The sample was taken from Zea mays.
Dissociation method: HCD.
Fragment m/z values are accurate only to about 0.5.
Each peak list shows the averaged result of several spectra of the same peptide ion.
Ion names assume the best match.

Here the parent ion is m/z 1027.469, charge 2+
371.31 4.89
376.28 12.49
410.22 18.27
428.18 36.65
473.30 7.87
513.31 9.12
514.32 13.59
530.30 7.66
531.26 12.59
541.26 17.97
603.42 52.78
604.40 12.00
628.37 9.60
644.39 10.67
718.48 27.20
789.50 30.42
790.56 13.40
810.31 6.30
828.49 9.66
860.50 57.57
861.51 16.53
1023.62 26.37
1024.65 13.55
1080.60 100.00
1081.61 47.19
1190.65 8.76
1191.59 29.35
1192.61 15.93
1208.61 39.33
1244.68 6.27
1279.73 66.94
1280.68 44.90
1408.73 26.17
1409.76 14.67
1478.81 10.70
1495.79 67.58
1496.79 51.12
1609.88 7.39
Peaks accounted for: [(603.42, "y5"), (718.48, "y6 +D"), (789.50, "y7 +A"), (860.50, "y8 +A"), (1023.62, "y9 +Y"), (1080.60, "y10 +G"), (1208.61, "y11 +Q"), (1279.73, "y12 +A"), (1408.73, "y13 +E"), (1495.79, "y14 +S"), (473.30, "y4-NH3"), (1190.65, "y11-H2O"), (1191.59, "y11-NH3"), (1478.81, "y14-NH3"), (428.18, "b5-H2O"), (541.26, "b6-H2O"), (628.37, "b7-H2O"), (828.49, "b9-H2O"), (531.26, "a6"), (604.40, "y5 13C"), (790.56, "y7 13C"), (861.51, "y8 13C"), (1024.65, "y9 13C"), (1081.61, "y10 13C"), (1192.61, "y11-NH3 13C"), (1280.68, "y12 13C"), (1409.76, "y13 13C"), (1496.79, "y14 13C")]
Peptide: DGTGDISEAQGYAADIDSIR (99%)
Modified residues: none
Chemical formula: C84H132N24O36
Theoretical neutral mass: 2052.9236 Da
Cleavages seen: 10 of 19
Order not fixed by the main ion series: D1-I6, I16-R20